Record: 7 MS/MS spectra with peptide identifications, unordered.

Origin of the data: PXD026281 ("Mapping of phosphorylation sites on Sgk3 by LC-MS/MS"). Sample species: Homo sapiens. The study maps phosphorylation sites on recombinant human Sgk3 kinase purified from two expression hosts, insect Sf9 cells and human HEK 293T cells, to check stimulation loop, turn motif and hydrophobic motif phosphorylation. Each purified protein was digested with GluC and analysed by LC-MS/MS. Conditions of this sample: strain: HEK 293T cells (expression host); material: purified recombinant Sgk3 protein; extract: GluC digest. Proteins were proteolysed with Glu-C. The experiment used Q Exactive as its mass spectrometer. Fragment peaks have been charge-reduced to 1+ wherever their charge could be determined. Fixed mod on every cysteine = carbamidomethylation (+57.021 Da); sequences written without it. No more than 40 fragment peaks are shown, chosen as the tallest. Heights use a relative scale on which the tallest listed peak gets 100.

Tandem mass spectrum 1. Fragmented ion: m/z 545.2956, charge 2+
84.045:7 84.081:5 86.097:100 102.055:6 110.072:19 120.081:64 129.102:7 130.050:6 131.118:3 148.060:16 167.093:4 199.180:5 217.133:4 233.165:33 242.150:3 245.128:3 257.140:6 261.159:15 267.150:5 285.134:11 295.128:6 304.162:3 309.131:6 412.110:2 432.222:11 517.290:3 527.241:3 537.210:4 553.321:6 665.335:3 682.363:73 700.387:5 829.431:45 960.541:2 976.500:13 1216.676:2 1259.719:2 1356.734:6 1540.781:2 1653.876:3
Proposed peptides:
1. LFFHLQRE 99%
Fragment matches: 84.045 = Imm-E-H2O, 86.097 = Imm-L/I, 102.055 = Imm-E, 110.072 = Imm-H, 120.081 = Imm-F, 130.050 = y1-H2O+, 148.060 = y1+, 233.165 = a2+, 242.150 = internal LQ, 257.140 = internal FH-CO, 261.159 = b2+, 285.134 = internal FH, 304.162 = y2+, 432.222 = y3+, 665.335 = y5-NH3+, 682.363 = y5+, 829.431 = y6+, 976.500 = y7+

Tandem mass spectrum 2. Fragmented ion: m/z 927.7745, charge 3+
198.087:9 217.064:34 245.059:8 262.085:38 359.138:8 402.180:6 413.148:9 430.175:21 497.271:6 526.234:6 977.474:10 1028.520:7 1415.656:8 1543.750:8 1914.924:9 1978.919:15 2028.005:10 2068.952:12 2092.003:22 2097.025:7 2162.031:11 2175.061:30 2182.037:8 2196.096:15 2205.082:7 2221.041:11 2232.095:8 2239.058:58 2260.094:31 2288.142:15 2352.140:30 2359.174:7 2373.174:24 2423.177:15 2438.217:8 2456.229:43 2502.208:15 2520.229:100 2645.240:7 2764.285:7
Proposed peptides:
1. M(ox)NPALGIDCLHKGTNDM(ox)KQQHVIE 90%
Fragment matches: 198.087 = b2-CH4SO+, 245.059 = b2-NH3+, 262.085 = b2+, 359.138 = b3+, 402.180 = a4+, 413.148 = b4-NH3+, 430.175 = b4+, 497.271 = y4+, 526.234 = b5-NH3+, 977.474 = y16++, 1028.520 = y8+, 1415.656 = y12+, 1543.750 = y13+, 2068.952 = y17+, 2175.061 = y19-CH4SO+, 2182.037 = y18+, 2221.041 = y19-H2O+, 2239.058 = y19+, 2288.142 = y20-CH4SO+, 2352.140 = y20+, 2359.174 = y21-CH4SO+, 2423.177 = y21+, 2456.229 = y22-CH4SO+, 2502.208 = y22-H2O+, 2520.229 = y22+

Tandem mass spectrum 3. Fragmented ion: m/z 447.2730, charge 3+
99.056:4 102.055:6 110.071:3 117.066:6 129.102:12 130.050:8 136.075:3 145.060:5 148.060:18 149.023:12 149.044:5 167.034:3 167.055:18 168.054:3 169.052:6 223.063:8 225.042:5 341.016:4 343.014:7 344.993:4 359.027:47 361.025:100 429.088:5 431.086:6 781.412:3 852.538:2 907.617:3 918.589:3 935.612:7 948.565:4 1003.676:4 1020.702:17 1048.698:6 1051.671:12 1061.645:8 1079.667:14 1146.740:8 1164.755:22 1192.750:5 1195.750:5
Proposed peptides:
1. GSPRVKVKNLIE 90%
Fragment matches: 102.055 = Imm-E, 117.066 = a2+, 130.050 = y1-H2O+, 145.060 = b2+, 148.060 = y1+, 852.538 = b8+, 948.565 = b9-H2O+, 1051.671 = a10+, 1079.667 = b10+, 1164.755 = a11+, 1192.750 = b11+, 1195.750 = y10+

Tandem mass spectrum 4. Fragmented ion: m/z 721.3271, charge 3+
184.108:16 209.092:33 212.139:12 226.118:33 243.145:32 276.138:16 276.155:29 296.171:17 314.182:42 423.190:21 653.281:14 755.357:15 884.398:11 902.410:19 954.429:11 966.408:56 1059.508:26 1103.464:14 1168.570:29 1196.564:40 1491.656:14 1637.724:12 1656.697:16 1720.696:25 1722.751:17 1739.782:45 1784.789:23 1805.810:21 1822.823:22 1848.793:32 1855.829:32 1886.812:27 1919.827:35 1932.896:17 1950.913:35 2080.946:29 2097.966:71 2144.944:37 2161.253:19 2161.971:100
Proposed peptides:
1. NKAKAEASSGDHPTDTEM(ox)KE 90%
Fragment matches: 226.118 = b2-NH3+, 243.145 = b2+, 276.138 = internal M(ox)K, 276.155 = y2+, 296.171 = b3-H2O+, 314.182 = b3+, 423.190 = y3+, 653.281 = y5+, 755.357 = b15++, 902.410 = y8-CH4SO+, 966.408 = y8+, 1059.508 = b11+, 1103.464 = y9+, 1168.570 = a12+, 1196.564 = b12+, 1656.697 = y16-CH4SO+, 1720.696 = y16+, 1722.751 = b17-NH3+, 1739.782 = b17+, 1784.789 = y17-CH4SO+, 1822.823 = b18-CH4SO+, 1848.793 = y17+, 1855.829 = y18-CH4SO+, 1886.812 = b18+, 1919.827 = y18+, 1950.913 = b19-CH4SO+, 2161.971 = precursor+

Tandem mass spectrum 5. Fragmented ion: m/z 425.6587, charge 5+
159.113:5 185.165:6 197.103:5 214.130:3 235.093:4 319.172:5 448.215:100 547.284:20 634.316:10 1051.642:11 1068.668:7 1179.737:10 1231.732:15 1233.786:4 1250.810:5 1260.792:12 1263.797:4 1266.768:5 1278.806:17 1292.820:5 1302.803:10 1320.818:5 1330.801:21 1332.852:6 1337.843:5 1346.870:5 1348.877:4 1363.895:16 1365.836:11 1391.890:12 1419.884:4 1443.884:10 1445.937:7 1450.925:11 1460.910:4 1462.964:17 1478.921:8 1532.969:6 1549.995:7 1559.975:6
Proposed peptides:
1. KKKRFTVYKVLVSVGRSE 90%
Fragment matches: 214.130 = internal GR, 235.093 = y2+, 448.215 = y4+, 547.284 = y5+, 634.316 = y6+, 1051.642 = b8+, 1179.737 = b9+, 1250.810 = a10+, 1260.792 = b10-H2O+, 1278.806 = b10+, 1363.895 = a11+, 1391.890 = b11+, 1559.975 = b13-H2O+

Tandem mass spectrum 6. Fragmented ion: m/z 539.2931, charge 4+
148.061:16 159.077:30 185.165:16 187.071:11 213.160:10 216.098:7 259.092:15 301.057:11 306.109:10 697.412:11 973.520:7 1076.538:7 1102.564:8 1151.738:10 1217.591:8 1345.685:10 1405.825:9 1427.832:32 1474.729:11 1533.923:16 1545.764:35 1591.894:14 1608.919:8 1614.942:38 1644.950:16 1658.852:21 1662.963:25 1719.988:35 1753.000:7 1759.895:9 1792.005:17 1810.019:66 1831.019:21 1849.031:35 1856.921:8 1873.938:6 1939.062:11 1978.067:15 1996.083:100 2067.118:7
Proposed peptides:
1. SAGEGPLDVRLRKLAGEKEE 90%
Fragment matches: 148.061 = y1+, 159.077 = b2+, 187.071 = internal GE, 216.098 = b3+, 259.092 = y2-H2O+, 1427.832 = y12+, 1753.000 = y15+, 1792.005 = y16-H2O+, 1810.019 = y16+, 1939.062 = y17+, 1978.067 = y18-H2O+, 1996.083 = y18+, 2067.118 = y19+

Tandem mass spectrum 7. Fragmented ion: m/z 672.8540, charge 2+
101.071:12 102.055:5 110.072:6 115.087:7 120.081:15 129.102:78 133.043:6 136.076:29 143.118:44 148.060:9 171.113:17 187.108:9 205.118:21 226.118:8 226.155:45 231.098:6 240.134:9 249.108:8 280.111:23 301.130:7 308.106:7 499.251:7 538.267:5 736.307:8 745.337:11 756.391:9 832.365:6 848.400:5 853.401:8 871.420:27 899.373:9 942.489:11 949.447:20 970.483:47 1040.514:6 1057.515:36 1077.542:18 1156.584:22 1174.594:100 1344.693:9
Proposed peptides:
1. AVPKTGDEKDVSV 90%
Fragment matches: 102.055 = Imm-E, 143.118 = a2+, 171.113 = b2+, 187.108 = y2-H2O+, 205.118 = y2+, 499.251 = internal PKTGD, 848.400 = y8+, 949.447 = y9+, 1077.542 = y10+, 1156.584 = y11-H2O+, 1174.594 = y11+, 1344.693 = precursor+